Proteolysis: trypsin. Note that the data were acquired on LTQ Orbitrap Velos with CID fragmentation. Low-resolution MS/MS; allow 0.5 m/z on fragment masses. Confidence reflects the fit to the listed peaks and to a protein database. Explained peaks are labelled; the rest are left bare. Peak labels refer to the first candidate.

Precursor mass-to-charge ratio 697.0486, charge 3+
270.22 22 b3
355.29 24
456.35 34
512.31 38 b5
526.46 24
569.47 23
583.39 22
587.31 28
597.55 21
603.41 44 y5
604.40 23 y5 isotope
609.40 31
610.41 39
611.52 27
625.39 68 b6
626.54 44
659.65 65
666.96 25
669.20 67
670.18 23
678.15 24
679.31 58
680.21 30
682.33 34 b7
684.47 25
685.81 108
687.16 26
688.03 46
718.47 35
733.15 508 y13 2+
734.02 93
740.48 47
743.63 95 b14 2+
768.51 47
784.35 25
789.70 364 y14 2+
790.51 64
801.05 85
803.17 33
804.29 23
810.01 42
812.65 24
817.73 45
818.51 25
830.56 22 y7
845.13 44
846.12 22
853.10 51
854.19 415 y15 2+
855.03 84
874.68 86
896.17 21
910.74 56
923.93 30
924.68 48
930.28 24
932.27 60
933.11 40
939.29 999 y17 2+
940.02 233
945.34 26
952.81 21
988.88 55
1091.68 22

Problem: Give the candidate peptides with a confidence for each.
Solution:
  IVGLELGADDYIVKPFSPR - almost certain

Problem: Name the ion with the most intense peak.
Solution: What appears at m/z 939.29 is y17 2+, namely the last 17 residues (GLELGADDYIVKPFSPR), charge 2+.

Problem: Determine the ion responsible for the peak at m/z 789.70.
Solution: That peak, m/z 789.70, is y14 2+: the last 14 residues (LGADDYIVKPFSPR), charge 2+.

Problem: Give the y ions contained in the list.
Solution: y5, y7, y13, y14, y15 and y17.